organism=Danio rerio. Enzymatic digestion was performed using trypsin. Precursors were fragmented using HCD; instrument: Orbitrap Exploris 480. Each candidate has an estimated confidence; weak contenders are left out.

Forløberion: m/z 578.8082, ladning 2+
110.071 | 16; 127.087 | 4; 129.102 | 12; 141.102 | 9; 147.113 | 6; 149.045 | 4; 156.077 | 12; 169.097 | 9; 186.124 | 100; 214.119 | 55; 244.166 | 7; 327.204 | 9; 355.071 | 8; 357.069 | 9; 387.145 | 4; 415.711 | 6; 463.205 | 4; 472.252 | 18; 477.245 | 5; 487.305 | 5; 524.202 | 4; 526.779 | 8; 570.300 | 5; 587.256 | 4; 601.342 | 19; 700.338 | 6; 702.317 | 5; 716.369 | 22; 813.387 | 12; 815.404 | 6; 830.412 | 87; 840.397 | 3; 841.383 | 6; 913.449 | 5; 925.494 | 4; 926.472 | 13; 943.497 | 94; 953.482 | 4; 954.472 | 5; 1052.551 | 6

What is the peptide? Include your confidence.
{"NVINDNSRPK": "99%"}

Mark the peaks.
| m/z | ion |
|---|---|
| 129.102 | y(1)-H2O+ |
| 147.113 | y(1)+ |
| 186.124 | a(2)+ |
| 214.119 | b(2)+ |
| 244.166 | y(2)+ |
| 327.204 | b(3)+ |
| 415.711 | y(7)++ |
| 472.252 | y(8)++ |
| 570.300 | precursor-NH3++ |
| 601.342 | y(5)+ |
| 716.369 | y(6)+ |
| 813.387 | y(7)-NH3+ |
| 830.412 | y(7)+ |
| 913.449 | b(8)+ |
| 925.494 | y(8)-H2O+ |
| 926.472 | y(8)-NH3+ |
| 943.497 | y(8)+ |